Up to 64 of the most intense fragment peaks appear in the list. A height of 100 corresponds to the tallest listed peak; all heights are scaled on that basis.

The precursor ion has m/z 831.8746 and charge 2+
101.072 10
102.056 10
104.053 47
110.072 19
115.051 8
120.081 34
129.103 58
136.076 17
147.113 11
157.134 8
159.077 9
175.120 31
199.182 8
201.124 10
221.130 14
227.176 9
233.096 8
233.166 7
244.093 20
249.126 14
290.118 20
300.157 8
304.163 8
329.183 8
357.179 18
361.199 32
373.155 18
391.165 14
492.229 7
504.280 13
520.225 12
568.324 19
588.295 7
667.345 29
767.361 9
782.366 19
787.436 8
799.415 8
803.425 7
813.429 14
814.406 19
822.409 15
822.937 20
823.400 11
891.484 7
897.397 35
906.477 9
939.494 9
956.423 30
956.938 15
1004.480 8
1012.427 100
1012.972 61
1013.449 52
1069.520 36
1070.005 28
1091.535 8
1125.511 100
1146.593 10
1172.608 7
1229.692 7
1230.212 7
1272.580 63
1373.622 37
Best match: TGMTFLDDDYTVER
Match confidence: firm, 99%
Mass error: +6.2 ppm; Intensity explained: 50%; Cleavages seen: 11 of 13; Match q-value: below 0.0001; Taxon: Nitratidesulfovibrio vulgaris; Order not shown by the fragments: T1-G2, T11-V12
Marked peaks:
* 102.056 = E immonium
* 104.053 = M immonium
* 120.081 = F immonium
* 136.076 = Y immonium
* 159.077 = b2
* 175.120 = y1
* 201.124 = int. TV
* 221.130 = int. TF-CO
* 233.096 = int. MT
* 249.126 = int. TF
* 290.118 = b3
* 304.163 = y2
* 373.155 = b4-H2O
* 391.165 = b4
* 504.280 = y4
* 520.225 = b5-H2O
* 667.345 = y5
* 782.366 = y6
* 897.397 = y7
* 1012.427 = y8
* 1125.511 = y9
* 1272.580 = y10
* 1373.622 = y11

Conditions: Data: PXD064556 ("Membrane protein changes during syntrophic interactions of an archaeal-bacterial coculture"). The study's record names Nitratidesulfovibrio vulgaris str. Hildenborough and Methanococcus maripaludis S2. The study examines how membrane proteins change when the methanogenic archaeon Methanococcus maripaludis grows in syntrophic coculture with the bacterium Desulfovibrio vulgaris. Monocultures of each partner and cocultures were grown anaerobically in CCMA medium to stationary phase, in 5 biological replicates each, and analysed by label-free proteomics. The enzyme used for digestion was trypsin. How were the spectra acquired? On Orbitrap Exploris 480, using HCD.